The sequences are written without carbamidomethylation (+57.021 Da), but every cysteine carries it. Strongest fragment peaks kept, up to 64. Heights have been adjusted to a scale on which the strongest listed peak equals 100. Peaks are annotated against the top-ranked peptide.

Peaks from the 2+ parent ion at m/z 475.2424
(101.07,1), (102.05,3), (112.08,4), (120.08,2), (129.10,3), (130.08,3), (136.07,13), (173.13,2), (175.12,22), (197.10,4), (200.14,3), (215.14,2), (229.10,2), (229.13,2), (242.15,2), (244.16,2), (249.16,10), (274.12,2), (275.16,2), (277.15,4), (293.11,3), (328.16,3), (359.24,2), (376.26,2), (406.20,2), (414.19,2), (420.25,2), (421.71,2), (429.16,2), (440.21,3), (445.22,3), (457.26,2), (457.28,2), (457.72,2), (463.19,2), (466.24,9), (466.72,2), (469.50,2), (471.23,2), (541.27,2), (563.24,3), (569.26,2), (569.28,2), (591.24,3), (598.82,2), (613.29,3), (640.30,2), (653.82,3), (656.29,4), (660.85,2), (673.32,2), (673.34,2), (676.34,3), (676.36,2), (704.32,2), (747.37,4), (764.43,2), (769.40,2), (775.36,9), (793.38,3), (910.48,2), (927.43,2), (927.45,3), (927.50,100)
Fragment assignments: y1 = 175.12; imm. Y = 136.07; a2 = 249.16; b6 = 775.36; p-H2O²⁺ = 466.24; a6 = 747.37; b2 = 277.15; y5-NH3 = 656.29; b3 = 440.21; b4 = 591.24; a4 = 563.24; p-NH3²⁺ = 466.72; y3 = 359.24; y2-NH3 = 229.13; y6-NH3 = 769.40; b5 = 704.32; y5 = 673.32
Proposed sequence: YLYEIAR + a sodium ion in place of a proton (+21.982 Da) (site open) [toss-up]; YIYEIAR and a sodium ion in place of a proton (+21.982 Da), position not fixed by the fragments [toss-up]
I/L variants: identical fragment masses.

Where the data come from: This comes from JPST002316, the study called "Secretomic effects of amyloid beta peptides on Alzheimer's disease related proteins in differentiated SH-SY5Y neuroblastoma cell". Biological source: Homo sapiens. Experimental condition: strain: SH-SY5Y; material: culture medium (secretome); differentiation: retinoic acid and BDNF; dose: 100 µg/mL; medium: DMEM with 10% FBS; method: nanoLC ZenoTOF 7600 DDA. Proteins were subjected to digestion with trypsin. Peptide fragmentation: HCD.